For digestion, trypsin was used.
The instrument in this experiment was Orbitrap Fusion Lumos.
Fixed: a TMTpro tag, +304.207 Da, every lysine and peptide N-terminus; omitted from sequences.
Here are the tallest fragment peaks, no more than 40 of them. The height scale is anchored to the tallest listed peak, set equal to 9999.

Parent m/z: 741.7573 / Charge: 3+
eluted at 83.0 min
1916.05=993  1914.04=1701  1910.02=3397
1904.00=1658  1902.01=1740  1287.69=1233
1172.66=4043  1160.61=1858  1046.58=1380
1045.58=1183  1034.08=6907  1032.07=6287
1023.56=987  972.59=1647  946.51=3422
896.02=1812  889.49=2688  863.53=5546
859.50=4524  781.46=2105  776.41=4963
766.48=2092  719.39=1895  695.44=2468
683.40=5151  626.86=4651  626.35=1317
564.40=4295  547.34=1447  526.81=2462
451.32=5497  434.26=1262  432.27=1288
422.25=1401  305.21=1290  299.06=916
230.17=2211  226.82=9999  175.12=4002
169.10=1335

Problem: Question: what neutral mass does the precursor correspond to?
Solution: The neutral mass is 2222.250 Da, from (m/z − 1.00728) × 3.

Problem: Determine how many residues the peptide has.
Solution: The peptide is 16 residues long.

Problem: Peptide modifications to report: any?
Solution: Negative.

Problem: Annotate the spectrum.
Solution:
451.32 y1 +K
564.40 y2 +L
695.44 y3 +M
766.48 y4 +A
863.53 y5 +P
432.27 y5²⁺
547.34 b2 +IE
719.39 b4 +GD
776.41 b5 +G
889.49 b6 +I
946.51 b7 +G
1045.58 b8 +V
1160.61 b9 +D
305.21 tag ion
1046.58 b8 13C

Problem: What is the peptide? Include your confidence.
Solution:
- IEGDGIGVDVTPAMLK (0.98)

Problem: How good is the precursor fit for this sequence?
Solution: Calculated m/z 741.7565 implies an error of +1.0 ppm.

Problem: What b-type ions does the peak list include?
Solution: b2, b4, b5, b6, b7, b8 and b9.

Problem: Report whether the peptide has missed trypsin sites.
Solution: Count: 0.

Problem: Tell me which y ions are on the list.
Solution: y1, y2, y3, y4 and y5.